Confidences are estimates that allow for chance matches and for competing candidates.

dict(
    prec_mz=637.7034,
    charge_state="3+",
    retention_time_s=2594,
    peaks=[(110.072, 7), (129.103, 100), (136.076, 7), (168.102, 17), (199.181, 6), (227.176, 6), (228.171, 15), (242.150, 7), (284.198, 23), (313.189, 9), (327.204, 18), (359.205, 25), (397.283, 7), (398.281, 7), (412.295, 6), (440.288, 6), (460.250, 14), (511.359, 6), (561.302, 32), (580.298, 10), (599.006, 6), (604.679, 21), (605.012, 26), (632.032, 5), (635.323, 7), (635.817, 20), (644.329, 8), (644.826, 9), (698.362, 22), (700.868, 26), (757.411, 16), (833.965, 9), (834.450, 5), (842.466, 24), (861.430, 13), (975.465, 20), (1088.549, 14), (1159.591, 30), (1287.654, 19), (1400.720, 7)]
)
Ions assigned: y3 +PSR = 359.205, y4 +T = 460.250, y5 +T = 561.302, y6 +H = 698.362, y7 +Y = 861.430, y8 +N = 975.465, y9 +L = 1088.549, y10 +A = 1159.591, y10 2+ = 580.298, y11 +Q = 1287.654, y11 2+ = 644.329, y12 +I = 1400.720, y12 2+ = 700.868, y13 2+ +I = 757.411, y15 2+ +GL = 842.466, y16 3+ +K = 604.679, b2 +VK = 228.171, b4 +GL = 398.281, b5 +I = 511.359, y11-H2O 2+ = 635.323, y11-NH3 2+ = 635.817, y15-NH3 2+ = 833.965, parent-NH3 3+ = 632.032, internal-LI-CO = 199.181, internal-LI = 227.176, internal-IQ = 242.150, internal-GLI = 284.198, internal-IQA = 313.189, internal-GLII = 397.283, internal-KGLI = 412.295, imm(H) = 110.072, imm(Y) = 136.076, y16 3+ 13C = 605.012, y11 2+ 13C = 644.826
Interpretation: VKGLIIQALNYHTTPSR
Confidence: firm
Modifications: none
Chemical formula: C86H143N25O24
Source protein: Kelch-like protein 34 (KLHL34, Q8N239)
Neutral mass: 1910.088 Da
Stretches of unproven order: G3-L4, P15-R17

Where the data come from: Organism: Homo sapiens. Digestion enzyme: trypsin. Fragmentation = HCD.